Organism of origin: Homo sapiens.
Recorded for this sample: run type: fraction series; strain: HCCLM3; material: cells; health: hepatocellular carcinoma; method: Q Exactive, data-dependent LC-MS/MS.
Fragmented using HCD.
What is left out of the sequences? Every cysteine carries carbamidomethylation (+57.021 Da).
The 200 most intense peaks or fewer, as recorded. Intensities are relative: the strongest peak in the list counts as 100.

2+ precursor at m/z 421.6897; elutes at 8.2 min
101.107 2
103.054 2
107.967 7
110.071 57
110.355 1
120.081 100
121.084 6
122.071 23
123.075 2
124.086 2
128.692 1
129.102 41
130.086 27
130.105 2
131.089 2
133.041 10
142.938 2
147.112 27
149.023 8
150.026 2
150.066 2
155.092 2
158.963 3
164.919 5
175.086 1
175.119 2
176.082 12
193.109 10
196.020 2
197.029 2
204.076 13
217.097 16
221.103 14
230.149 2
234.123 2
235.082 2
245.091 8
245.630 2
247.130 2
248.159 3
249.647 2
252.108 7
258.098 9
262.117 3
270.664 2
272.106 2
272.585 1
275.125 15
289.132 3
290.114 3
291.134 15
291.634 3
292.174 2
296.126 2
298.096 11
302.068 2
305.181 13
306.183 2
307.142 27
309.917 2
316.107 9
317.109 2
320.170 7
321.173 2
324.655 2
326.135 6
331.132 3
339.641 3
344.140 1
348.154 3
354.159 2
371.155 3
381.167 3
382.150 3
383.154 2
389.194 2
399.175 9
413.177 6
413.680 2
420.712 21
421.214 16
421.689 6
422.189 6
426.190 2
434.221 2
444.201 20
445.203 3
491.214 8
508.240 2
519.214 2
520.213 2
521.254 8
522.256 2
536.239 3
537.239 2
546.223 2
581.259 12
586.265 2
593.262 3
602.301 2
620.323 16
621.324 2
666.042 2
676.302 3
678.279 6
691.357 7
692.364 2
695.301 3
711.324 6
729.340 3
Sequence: FNHHCK - firm
Elemental formula: C36H51N13O9S
Error: -0.6 ppm
Intensity explained: 57%
Cleavages seen: 5 of 5
Taxon: Homo sapiens
Order not shown by the fragments: none
Peaks accounted for: 120.081: immonium F | 110.071: immonium H | 129.102: y1-18 | 147.112: y1 | 130.086: y1-17 | 307.142: y2 | 444.201: y3 | 291.134: y4^2+ | 275.125: internal HH | 581.259: y4 | 298.096: internal HC | 399.175: b3 | 245.091: b2-17 | 252.108: internal NH | 413.177: parent-17^2+ | 421.689: parent^2+ | 121.084: immonium F isotope | 422.189: parent^2+ isotope | 678.279: y5-17 | 348.154: y5^2+ | 382.150: b3-17 | 381.167: b3-18 | 262.117: b2 | 695.301: y5 | 339.641: y5-17^2+ | 289.132: y2-18 | 291.634: y4^2+ isotope | 290.114: y2-17 | 536.239: b4 | 445.203: y3 isotope | 413.680: parent-17^2+ isotope | 426.190: y3-18 | 131.089: y1-17 isotope | 508.240: a4 | 130.105: y1-18 isotope | 101.107: immonium K | 247.130: internal HH-28 | 383.154: b3-17 isotope | 234.123: a2